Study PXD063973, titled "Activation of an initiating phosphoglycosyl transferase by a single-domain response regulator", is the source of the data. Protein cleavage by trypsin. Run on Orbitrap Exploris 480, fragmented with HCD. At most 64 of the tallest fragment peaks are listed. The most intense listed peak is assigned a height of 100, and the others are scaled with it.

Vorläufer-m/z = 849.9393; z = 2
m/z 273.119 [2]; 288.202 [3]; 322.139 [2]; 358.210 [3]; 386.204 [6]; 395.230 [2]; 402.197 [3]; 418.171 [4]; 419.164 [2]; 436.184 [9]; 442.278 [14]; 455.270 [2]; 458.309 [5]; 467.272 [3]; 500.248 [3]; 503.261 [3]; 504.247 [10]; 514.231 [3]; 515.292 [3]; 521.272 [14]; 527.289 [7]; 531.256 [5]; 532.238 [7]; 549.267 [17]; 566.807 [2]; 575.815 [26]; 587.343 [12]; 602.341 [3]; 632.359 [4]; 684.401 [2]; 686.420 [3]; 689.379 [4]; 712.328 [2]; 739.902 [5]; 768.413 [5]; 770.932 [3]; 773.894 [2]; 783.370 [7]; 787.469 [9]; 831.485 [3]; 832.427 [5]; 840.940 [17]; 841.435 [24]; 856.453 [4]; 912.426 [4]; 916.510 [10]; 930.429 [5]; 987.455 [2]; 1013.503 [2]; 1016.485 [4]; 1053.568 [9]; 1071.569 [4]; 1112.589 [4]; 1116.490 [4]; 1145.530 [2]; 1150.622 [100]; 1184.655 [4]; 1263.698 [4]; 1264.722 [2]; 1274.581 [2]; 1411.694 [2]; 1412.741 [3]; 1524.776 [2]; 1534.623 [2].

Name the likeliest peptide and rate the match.
1. YGTNLPHETVEAVLR [90%]

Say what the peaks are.
y2 (288.202) | y4 (458.309) | y6 (686.420) | y7 (787.469) | y8 (916.510) | y9 (1053.568) | y9 2+ (527.289) | y10 (1150.622) | y10 2+ (575.815) | y11 (1263.698) | y11 2+ (632.359) | y12 2+ (689.379) | y13 2+ (739.902) | y14 2+ (768.413) | b3 (322.139) | b4 (436.184) | b5 (549.267) | b7 (783.370) | b8 (912.426) | b13 (1411.694) | b14 (1524.776) | y10-H2O 2+ (566.807) | b4-H2O (418.171) | b5-H2O (531.256) | b5-NH3 (532.238) | a5 (521.272) | parent-H2O 2+ (840.940) | parent-NH3 2+ (841.435) | int(GTN) (273.119) | int(GTNL) (386.204)
Likely also present: SAKDIIENQIPETLK, 2+, precursor 849.96. Ions: b4 (402.197) | y5 (587.343) | y9 (1071.569) | b10 (1112.589) | y10 (1184.655)